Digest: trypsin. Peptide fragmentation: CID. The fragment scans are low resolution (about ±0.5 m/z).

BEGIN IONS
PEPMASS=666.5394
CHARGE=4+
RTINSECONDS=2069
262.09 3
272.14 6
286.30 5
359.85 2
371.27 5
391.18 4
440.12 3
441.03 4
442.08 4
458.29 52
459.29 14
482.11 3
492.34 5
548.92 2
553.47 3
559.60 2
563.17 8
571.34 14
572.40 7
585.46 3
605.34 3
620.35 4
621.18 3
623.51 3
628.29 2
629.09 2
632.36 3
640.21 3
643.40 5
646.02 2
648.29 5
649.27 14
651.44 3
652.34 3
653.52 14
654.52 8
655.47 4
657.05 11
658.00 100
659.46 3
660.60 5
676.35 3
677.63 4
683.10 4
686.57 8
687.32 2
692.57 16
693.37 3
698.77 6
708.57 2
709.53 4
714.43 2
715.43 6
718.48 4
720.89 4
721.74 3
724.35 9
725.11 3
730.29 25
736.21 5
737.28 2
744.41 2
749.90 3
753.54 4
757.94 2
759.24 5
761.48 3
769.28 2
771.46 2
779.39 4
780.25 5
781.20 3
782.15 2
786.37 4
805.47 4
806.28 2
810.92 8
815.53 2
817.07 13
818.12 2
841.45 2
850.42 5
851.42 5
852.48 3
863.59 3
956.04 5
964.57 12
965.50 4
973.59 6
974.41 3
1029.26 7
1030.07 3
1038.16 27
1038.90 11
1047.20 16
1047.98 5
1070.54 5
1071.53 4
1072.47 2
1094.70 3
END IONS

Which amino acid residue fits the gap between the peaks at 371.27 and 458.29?
The difference is 87.02, which corresponds to serine (S), residue mass 87.03.

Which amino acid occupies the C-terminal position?
R, arginine.

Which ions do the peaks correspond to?
y2 272.14, y3 371.27, y4 458.29, y4 isotope 459.29, b10++ 563.17, y5 571.34, y5 isotope 572.40, y19+++ 730.29, y22+++ 817.07, b18-H2O++ or y17-H2O++ 964.57, b19-H2O++ 1038.16, b19++ 1047.20

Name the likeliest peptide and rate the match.
TNSGDQDDKYDSTSDDSNFLSVPR [near certain]